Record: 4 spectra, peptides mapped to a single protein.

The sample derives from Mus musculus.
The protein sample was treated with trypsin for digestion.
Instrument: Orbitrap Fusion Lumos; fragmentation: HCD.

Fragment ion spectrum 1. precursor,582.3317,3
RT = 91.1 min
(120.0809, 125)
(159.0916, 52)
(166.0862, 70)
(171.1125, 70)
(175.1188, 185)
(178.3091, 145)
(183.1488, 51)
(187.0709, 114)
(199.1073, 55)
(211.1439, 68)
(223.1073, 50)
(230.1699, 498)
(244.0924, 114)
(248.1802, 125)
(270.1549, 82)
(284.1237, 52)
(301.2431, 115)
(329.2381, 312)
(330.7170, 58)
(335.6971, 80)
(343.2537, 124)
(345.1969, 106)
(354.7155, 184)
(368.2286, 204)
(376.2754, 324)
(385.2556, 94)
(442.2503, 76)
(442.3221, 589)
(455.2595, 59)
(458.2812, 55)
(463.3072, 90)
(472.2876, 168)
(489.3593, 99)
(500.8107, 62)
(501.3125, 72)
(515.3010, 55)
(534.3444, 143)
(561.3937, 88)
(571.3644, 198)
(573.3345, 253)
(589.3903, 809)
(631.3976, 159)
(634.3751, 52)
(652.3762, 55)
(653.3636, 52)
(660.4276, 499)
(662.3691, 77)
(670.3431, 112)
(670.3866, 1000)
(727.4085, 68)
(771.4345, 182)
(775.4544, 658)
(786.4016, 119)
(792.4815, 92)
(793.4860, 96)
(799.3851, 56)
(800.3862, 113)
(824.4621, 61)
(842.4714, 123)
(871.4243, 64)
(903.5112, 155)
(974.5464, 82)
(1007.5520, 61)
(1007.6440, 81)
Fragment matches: 175.1188 y(1) +R, 385.2556 y(3) +PI, 472.2876 y(4) +S, 573.3345 y(5) +T, 670.3866 y(6) +P, 335.6971 y(6)++, 771.4345 y(7) +T, 842.4714 y(8) +A, 329.2381 b(1) +[TMT6plex]-V, 442.3221 b(2) +L, 589.3903 b(3) +F, 660.4276 b(4) +A, 775.4544 b(5) +D, 903.5112 b(6) +Q, 974.5464 b(7) +A, 368.2286 y(3)-NH3, 455.2595 y(4)-NH3, 652.3762 y(6)-H2O, 653.3636 y(6)-NH3, 824.4621 y(8)-H2O, 301.2431 a(1), 561.3937 a(3), 171.1125 internal TP-CO, 183.1488 internal PI-CO, 187.0709 internal AD, 199.1073 internal TP, 211.1439 internal PI, 244.0924 internal DQ, 120.0809 imm. F, 230.1699 whole tag
Putative peptide: [TMT6plex]-VLFADQATPTSPIR (prob. 99%)

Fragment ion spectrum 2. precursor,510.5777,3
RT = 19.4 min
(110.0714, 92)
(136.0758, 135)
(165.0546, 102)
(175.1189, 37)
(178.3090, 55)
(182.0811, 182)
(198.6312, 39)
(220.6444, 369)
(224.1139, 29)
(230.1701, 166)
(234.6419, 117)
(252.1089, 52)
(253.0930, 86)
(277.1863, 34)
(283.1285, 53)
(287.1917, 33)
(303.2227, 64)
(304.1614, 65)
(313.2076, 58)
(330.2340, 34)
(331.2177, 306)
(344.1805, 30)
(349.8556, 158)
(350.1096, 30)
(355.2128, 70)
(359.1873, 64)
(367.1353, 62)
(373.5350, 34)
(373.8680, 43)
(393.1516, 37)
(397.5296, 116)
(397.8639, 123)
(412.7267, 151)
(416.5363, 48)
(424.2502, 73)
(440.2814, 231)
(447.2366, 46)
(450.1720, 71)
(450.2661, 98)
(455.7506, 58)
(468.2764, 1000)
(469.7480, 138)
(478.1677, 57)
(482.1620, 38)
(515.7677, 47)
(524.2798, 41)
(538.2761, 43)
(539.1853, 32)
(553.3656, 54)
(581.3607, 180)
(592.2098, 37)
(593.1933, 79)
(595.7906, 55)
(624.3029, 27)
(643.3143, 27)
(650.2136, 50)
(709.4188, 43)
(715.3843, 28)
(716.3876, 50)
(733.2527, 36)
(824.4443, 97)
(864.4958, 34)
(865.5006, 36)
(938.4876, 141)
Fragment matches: 182.0811 y(1) +Y, 283.1285 y(2) +T, 331.2177 b(1) +[TMT6plex]-T, 468.2764 b(2) +H, 234.6419 b(2)++, 581.3607 b(3) +I, 709.4188 b(4) +Q, 355.2128 b(4)++, 824.4443 b(5) +D, 412.7267 b(5)++, 938.4876 b(6) +N, 469.7480 b(6)++, 538.2761 b(7)++ +H, 595.7906 b(8)++ +D, 624.3029 b(9)++ +G, 450.2661 b(2)-H2O, 303.2227 a(1), 440.2814 a(2), 553.3656 a(3), 224.1139 internal NH-CO, 252.1089 internal NH, 253.0930 internal HD, 367.1353 internal DNH, 482.1620 internal DNHD, 110.0714 imm. H, 136.0758 imm. Y, 230.1701 whole tag
Putative peptide: [TMT6plex]-THIQDNHDGTY (prob. 99%)

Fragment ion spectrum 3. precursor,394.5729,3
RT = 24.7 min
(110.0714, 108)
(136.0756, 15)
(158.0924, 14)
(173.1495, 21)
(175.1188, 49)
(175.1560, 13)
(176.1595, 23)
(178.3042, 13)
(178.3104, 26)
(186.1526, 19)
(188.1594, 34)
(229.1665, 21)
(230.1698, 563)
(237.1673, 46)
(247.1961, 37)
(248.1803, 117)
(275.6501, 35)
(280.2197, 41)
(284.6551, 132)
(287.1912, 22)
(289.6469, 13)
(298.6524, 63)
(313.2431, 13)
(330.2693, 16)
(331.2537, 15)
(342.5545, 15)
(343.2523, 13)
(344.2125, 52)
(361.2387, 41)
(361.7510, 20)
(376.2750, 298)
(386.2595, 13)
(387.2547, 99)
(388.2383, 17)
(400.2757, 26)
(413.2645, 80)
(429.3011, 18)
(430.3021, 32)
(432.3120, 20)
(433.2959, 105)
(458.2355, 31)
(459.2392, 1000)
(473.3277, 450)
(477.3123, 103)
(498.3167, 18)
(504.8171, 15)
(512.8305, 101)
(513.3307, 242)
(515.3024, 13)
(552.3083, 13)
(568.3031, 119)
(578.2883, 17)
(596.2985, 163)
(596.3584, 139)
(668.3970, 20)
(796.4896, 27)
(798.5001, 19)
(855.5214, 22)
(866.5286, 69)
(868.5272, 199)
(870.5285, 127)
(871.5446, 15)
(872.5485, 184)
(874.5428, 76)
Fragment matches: 376.2750 y(1) +K[TMT6plex], 473.3277 y(2) +P, 237.1673 y(2)++, 287.1912 b(1) +[TMT6plex]-G, 344.2125 b(2) +G, 459.2392 b(3) +D, 596.2985 b(4) +H, 298.6524 b(4)++, 578.2883 b(4)-H2O, 289.6469 b(4)-H2O++, 568.3031 a(4), 110.0714 imm. H, 230.1698 whole tag
Putative peptide: [TMT6plex]-GGDHIPK[TMT6plex] (prob. 99%)

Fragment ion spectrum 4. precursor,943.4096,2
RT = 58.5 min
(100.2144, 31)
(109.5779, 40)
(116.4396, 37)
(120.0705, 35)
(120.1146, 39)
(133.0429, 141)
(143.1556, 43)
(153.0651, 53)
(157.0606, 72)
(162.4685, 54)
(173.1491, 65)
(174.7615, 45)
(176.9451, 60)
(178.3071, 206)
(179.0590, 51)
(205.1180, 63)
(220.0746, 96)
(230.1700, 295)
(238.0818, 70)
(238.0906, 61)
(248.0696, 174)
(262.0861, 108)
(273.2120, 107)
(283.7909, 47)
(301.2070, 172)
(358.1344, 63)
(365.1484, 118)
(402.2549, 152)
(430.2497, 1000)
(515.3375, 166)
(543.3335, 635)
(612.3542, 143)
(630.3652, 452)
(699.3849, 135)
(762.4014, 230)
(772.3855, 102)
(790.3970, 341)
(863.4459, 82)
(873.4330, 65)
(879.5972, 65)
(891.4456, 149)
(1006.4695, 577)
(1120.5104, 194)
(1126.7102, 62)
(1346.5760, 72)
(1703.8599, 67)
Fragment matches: 205.1180 y(2) +SV, 365.1484 y(3) +C[Carbamidomethyl], 301.2070 b(1) +[TMT6plex]-A, 430.2497 b(2) +E, 543.3335 b(3) +I, 630.3652 b(4) +S, 790.3970 b(5) +C[Carbamidomethyl], 891.4456 b(6) +T, 1006.4695 b(7) +D, 1120.5104 b(8) +N, 612.3542 b(4)-H2O, 772.3855 b(5)-H2O, 873.4330 b(6)-H2O, 1346.5760 b(10)-NH3, 273.2120 a(1), 402.2549 a(2), 515.3375 a(3), 762.4014 a(5), 863.4459 a(6), 220.0746 internal SC[Carbamidomethyl]-CO, 248.0696 internal SC[Carbamidomethyl], 262.0861 internal C[Carbamidomethyl]T, 358.1344 internal DNQ, 133.0429 imm. C(cam), 230.1700 whole tag
Putative peptide: [TMT6plex]-AEISC[Carbamidomethyl]TDNQDGTC[Carbamidomethyl]SV (prob. 99%)

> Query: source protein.
Filamin-A (Flna, Q8BTM8).